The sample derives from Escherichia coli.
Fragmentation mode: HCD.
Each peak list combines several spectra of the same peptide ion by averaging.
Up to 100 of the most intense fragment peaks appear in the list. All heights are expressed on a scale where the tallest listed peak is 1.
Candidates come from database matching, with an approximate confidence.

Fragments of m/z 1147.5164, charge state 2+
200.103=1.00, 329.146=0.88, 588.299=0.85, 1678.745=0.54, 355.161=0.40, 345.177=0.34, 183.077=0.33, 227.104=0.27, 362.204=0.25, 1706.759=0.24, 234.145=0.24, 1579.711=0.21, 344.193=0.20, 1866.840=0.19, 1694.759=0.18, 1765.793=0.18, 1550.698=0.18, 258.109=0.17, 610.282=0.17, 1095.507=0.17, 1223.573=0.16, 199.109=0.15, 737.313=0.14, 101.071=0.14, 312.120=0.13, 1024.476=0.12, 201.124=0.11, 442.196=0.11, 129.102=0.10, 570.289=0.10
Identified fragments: 234.145 y2 +SK | 362.204 y3 +Q | 610.282 y5 +PE(+21.98) | 1024.476 y10 | 1095.507 y11 +A | 1223.573 y12 +Q | 1579.711 y15 +NNQ | 1765.793 y17 +AD | 1866.840 y18 +T | 200.103 b2 +AQ | 329.146 b3 +E | 129.102 y1-18 | 344.193 y3-18 | 345.177 y3-17 | 183.077 b2-17 | 312.120 b3-17 | 201.124 internal-VT | 258.109 internal-QE | 101.071 Q immonium
Proposed sequence: AQEVTADNNQQAASGAQPEQSK plus a sodium ion in place of a proton (+21.982 Da), site not determined (0.99)
Organism: Escherichia coli